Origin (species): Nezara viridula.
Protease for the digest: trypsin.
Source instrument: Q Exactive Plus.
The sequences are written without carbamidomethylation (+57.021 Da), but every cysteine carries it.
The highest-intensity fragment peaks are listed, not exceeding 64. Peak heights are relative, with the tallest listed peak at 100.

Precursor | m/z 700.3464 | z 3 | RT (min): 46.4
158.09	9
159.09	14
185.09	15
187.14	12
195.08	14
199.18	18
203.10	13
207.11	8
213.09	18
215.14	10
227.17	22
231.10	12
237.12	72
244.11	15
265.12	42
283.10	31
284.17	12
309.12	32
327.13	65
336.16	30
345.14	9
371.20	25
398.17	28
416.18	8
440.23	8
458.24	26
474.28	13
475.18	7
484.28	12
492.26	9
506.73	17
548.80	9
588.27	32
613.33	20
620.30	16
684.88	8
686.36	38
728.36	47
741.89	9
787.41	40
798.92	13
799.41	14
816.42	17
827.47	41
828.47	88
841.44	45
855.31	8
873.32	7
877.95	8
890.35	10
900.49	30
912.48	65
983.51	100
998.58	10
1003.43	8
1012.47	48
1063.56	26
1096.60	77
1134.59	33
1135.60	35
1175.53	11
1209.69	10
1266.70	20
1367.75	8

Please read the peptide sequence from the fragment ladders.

Taking the precursor at m/z 700.3464 with its charge of 3+, we get a neutral mass of 2098.017 Da.

y series, reading in from the C-terminus, initial value water plus a proton (19.018):
y2 284.17: +265.15 = a gap consistent with H + K
y3 371.20: +87.03 = S
y4 484.28: +113.08 = L/I
y5 613.33: +129.05 = E
y6 728.36: +115.03 = D
y7 841.44: +113.08 = L/I
y8 912.48: +71.04 = A
y9 983.51: +71.03 = A
y10 1096.60: +113.09 = L/I
y11 1209.69: +113.09 = L/I
y12 1266.70: +57.01 = G
y13 1367.75: +101.05 = T
The whole peptide (MH+) lies 731.27 above the last y ion, matching a gap that this step does not resolve

b series, reading in from the N-terminus, initial value a proton (1.007):
b2 231.10: +230.09 = a gap consistent with E + T, or M + V
b3 345.14: +114.04 = N
b4 416.18: +71.04 = A
b? 890.35: +474.17 = a gap that this step does not resolve
b? 1003.43: +113.08 = L/I

From b 416.18, y 1367.75 and the neutral mass: 316.10 = a gap that this step does not resolve

Reading, N- to C-terminus: {230.09}NA{316.10}TGLLAALDELS{265.15} (unresolved stretches are given as masses). I and L are not distinguished.

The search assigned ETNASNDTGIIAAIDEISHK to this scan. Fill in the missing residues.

230.09: ET, 230.090 by calculation
316.10: SND, 316.102 by calculation
265.15: HK, 265.154 by calculation
Calculated mass 2098.018 Da; observed 2098.017 Da.

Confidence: 99%
Marked peaks: 983.51 [y9]; 1096.60 [y10]; 912.48 [y8]; 327.13 [b3-H2O]; 728.36 [y6]; 841.44 [y7]; 398.17 [b4-H2O]; 371.20 [y3]; 227.17 [int II]; 613.33 [y5]; 1266.70 [y12]; 213.09 [b2-H2O]; 199.18 [int II-CO]; 798.92 [y15++]; 203.10 [a2]; 484.28 [y4]; 284.17 [y2]; 231.10 [b2]; 1209.69 [y11]; 890.35 [b9]; 345.14 [b3]; 548.80 [y10++]; 741.89 [y14++]; 492.26 [y9++]; 1003.43 [b10]; 1367.75 [y13]; 877.95 [y17++]; 416.18 [b4]; 873.32 [b9-NH3]
Probable second peptide in the scan: TYAYLTPDLWR, charge 2, m/z 699.86; its peaks: 265.12 [b2]; 336.16 [b3]; 474.28 [y3]; 686.36 [y5]; 787.41 [y6]; 900.49 [y7]; 1063.56 [y8]; 1134.59 [y9]